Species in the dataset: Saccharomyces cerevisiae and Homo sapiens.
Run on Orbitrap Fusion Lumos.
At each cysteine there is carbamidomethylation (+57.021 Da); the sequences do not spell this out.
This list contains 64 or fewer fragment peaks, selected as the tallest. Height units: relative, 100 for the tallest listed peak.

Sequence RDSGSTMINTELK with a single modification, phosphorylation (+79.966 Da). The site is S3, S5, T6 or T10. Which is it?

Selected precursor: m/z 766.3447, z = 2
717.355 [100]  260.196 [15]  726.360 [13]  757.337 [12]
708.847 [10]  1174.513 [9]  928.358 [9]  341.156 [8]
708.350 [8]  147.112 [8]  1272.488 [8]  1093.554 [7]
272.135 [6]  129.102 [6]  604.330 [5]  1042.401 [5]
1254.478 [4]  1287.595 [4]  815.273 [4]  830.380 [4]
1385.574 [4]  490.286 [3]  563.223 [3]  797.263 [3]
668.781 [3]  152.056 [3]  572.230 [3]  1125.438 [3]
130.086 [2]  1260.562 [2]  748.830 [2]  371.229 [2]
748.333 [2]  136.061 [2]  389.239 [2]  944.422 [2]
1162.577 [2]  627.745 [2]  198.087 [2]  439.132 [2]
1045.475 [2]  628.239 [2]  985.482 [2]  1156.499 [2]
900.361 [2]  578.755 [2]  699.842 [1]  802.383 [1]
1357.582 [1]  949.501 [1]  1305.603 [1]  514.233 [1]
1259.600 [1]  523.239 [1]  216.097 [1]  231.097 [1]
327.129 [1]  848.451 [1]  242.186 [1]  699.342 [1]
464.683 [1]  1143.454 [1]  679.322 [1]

Position of the modification: S3. Written out: RDS[Phospho]GSTMINTELK. b3 at 439.132 and y10 at 1093.554 will fit S3 but will not fit S5. A fit to b3 at 439.132, y8 at 949.501 and y10 at 1093.554 is obtained with S3 and not with T6. Supporting ion data: y5 at 604.330, b8 at 928.358 and y10 at 1093.554. Fit: S3, not T10.

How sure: very high, 98%
Ion assignments: 129.10 -> y1-H2O, 130.09 -> y1-NH3, 147.11 -> y1, 198.09 -> int(NT-H2O), 216.10 -> int(NT), 231.10 -> int(TE), 242.19 -> y2-H2O, 260.20 -> y2, 272.14 -> b2, 341.16 -> b3-H3PO4, 371.23 -> y3-H2O, 389.24 -> y3, 439.13 -> b3, 464.68 -> b8²⁺, 490.29 -> y4, 523.24 -> b10-H3PO4²⁺, 563.22 -> b10-H2O²⁺, 572.23 -> b10²⁺, 604.33 -> y5, 627.75 -> b11-H2O²⁺, 628.24 -> b11-NH3²⁺, 717.36 -> prec-H3PO4²⁺, 757.34 -> prec-H2O²⁺, 797.26 -> b7-H2O, 815.27 -> b7, 830.38 -> b8-H3PO4, 848.45 -> y7, 900.36 -> a8, 928.36 -> b8, 944.42 -> b9-H3PO4, 949.50 -> y8, 1042.40 -> b9, 1045.48 -> b10-H3PO4, 1093.55 -> y10, 1125.44 -> b10-H2O, 1143.45 -> b10, 1162.58 -> y11-H3PO4, 1174.51 -> b11-H3PO4, 1254.48 -> b11-H2O, 1260.56 -> y11, 1272.49 -> b11, 1287.60 -> b12-H3PO4, 1357.58 -> a12, 1385.57 -> b12